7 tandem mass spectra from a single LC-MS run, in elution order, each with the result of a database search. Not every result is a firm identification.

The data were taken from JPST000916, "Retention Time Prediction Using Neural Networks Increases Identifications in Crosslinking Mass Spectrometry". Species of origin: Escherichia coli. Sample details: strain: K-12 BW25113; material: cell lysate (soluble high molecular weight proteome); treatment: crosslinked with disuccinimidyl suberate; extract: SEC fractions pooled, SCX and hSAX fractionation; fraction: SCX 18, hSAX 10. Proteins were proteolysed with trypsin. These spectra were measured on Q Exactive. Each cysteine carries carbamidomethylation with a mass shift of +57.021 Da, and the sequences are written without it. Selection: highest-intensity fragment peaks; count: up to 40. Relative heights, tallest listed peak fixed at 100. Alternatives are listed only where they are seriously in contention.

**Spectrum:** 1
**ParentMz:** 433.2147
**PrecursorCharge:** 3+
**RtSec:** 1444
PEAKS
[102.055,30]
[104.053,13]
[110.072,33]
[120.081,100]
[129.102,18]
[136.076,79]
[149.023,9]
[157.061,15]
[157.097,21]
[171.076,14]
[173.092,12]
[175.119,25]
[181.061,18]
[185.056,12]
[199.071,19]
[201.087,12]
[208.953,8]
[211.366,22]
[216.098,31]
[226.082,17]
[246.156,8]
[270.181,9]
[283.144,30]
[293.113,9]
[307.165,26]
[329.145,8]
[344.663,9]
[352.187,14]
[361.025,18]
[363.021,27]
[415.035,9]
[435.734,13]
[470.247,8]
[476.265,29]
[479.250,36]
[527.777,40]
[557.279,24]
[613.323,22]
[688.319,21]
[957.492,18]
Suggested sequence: NEPSGSLHGLMR
Estimated confidence: firm, 99%
Taxon: Escherichia coli
Order not fixed by the main ion series: N1-E2, G5-L7, G9-M11
Fragment assignments:
527.777  y10(2+)
479.250  y9(2+)
110.072  imm. H
216.098  a2
102.055  imm. E
476.265  y4
307.165  y5(2+)
175.119  y1
613.323  y5
957.492  y9
226.082  b2-H2O
352.187  y10(3+)
435.734  y8(2+)
104.053  imm. M
470.247  y9-H2O(2+)
329.145  PSGS internal

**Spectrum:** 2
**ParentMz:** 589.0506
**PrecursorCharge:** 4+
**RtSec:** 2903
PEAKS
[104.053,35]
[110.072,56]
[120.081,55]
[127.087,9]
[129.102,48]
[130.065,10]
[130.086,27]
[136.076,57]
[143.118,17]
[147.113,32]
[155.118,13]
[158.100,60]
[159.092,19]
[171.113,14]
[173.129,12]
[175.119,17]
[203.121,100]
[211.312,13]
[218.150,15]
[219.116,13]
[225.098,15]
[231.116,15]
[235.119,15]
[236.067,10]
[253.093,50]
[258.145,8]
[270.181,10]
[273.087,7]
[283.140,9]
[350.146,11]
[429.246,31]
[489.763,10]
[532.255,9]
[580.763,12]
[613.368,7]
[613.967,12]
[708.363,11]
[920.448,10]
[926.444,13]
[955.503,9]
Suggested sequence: MVGLLPDHVSYYPHMLAPGQK
Estimated confidence: good, 90%
Taxon: Escherichia coli
Order not fixed by the main ion series: M1-V2, G3-L5, P6-Y12, P13-M15, L16-A17, P18-Q20
Fragment assignments:
203.121  a2
136.076  imm. Y
110.072  imm. H
253.093  DH internal
129.102  y1-H2O
104.053  imm. M
147.113  y1
429.246  y4
130.086  y1-NH3
143.118  GL-CO internal
225.098  DH-CO internal
235.119  PH internal
231.116  b2
171.113  GL internal
613.967  y16(3+)
708.363  y19(3+)
350.146  PDH internal
489.763  y9(2+)
270.181  VGL internal
920.448  y16(2+)
283.140  PGQ internal
258.145  y2-NH3
613.368  y6

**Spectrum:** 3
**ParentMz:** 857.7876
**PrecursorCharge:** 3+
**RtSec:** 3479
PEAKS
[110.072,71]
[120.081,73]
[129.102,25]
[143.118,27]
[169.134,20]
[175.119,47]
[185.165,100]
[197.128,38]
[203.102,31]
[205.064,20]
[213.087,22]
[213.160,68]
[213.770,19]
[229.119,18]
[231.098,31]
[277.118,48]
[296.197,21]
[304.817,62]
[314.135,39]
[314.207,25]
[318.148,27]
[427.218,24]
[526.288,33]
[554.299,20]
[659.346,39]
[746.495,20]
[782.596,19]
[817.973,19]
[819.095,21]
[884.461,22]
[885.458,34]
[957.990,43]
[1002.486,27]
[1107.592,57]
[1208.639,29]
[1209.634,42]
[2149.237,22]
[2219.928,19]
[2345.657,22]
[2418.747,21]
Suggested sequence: VLTETIFELM(+15.99)GITPTLHGGQAQAK
Estimated confidence: good, 90%
Taxon: Escherichia coli
Order not fixed by the main ion series: V1-L2, E4-I6, E8-I12, P14-H17, G18-K24
Fragment assignments:
185.165  a2
120.081  imm. F
110.072  imm. H
213.160  b2
1107.592  y11
277.118  FE internal
957.990  y18(2+)
1209.634  y12 isotope
659.346  y7
526.288  b5-H2O
231.098  TE internal
203.102  TE-CO internal
1208.639  y12
318.148  LM(+15.99)G internal
129.102  y1-H2O
314.207  b3
884.461  y17(2+)
213.087  TE-H2O internal
296.197  b3-H2O
554.299  y11(2+)
205.064  M(+15.99)G internal

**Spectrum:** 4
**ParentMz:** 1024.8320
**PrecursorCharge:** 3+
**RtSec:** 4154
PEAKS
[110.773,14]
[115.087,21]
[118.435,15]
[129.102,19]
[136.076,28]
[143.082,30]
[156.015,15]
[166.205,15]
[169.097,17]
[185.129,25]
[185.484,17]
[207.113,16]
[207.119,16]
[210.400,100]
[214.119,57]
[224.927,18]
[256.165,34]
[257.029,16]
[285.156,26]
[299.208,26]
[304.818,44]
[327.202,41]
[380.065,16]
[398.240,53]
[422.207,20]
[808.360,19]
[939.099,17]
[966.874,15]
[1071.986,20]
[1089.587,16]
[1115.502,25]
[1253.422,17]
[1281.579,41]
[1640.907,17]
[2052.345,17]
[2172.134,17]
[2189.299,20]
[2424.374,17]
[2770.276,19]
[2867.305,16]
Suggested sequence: AAALALGYLSEAEFDSWVRPEQM(+15.99)VGSMK
Estimated confidence: tentative, 60%
Fragment assignments:
214.119  b3
398.240  b5
1281.579  y22(2+)
327.202  b4
256.165  AAL internal
143.082  b2
136.076  imm. Y
299.208  a4
115.087  a2
422.207  y4
129.102  y1-H2O

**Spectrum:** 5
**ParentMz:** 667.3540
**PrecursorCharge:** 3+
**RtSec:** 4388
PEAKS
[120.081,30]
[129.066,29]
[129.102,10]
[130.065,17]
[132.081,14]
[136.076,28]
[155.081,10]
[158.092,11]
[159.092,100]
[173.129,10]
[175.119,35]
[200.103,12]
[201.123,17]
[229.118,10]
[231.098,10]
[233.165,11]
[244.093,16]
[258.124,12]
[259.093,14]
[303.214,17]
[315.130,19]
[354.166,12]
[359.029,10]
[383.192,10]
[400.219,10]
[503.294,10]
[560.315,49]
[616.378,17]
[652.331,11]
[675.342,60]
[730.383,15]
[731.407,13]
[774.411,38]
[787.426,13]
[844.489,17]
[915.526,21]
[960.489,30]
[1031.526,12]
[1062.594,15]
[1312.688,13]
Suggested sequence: EEILNAVSLAWVDGQSLR
Estimated confidence: good, 90%
Taxon: Escherichia coli
Order not fixed by the main ion series: I3-L9, Q15-L17
Fragment assignments:
159.092  imm. W
675.342  y6
560.315  y5
774.411  y7
175.119  y1
960.489  y8
201.123  SL internal
259.093  b2
1031.526  y9
354.166  b3-H2O
258.124  AW internal
652.331  b6-H2O
158.092  y1-NH3
503.294  y4
173.129  SL-CO internal
231.098  a2

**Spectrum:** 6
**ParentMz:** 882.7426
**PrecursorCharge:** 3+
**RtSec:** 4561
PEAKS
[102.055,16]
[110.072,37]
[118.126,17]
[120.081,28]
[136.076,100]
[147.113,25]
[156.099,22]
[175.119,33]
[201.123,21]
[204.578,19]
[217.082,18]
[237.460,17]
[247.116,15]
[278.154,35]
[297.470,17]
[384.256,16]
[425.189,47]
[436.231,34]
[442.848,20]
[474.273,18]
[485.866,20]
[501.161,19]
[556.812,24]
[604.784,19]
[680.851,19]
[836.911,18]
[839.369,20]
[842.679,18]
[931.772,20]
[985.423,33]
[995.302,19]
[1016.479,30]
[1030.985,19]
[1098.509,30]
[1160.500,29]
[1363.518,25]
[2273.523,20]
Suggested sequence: VMELHNDGTYVEEITDYVLM(+15.99)MK
Estimated confidence: fair, 80%
Other possibilities: VMELHNDGTYVEEITDYVLMM(+15.99)K - speculative, 10%
Taxon: Escherichia coli
Fragment assignments for the first candidate:
136.076  imm. Y
425.189  y3
110.072  imm. H
278.154  y2
1016.479  y8
1160.500  b10
147.113  y1
839.369  b7
474.273  y4-CH4SO
102.055  imm. E

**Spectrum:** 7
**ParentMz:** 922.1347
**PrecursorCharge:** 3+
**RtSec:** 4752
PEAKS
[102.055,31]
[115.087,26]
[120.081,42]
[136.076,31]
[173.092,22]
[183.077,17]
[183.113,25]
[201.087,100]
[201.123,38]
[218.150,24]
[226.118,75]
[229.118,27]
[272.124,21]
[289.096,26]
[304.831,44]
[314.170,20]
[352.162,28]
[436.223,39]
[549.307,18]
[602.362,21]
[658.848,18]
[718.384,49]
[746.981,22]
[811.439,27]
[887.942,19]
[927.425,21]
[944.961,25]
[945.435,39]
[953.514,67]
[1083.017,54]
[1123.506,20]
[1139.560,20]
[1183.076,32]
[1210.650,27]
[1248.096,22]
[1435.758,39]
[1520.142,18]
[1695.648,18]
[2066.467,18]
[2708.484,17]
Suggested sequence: EVLDTCQVIAEAPQGSIAAYVISMAK
Estimated confidence: good, 90%
Taxon: Escherichia coli
Order not fixed by the main ion series: E1-V2, L3-V8, I9-A12, P13-Q14, G15-I17, Y20-V21, S23-M24, A25-K26
Fragment assignments:
953.514  y9
718.384  y14(2+)
945.435  b8
1435.758  y14
436.223  y4
201.123  a2
136.076  imm. Y
102.055  a1
229.118  b2
811.439  y7
1210.650  y12
218.150  y2
927.425  b8-H2O
272.124  AEA internal
314.170  IAE internal
549.307  y5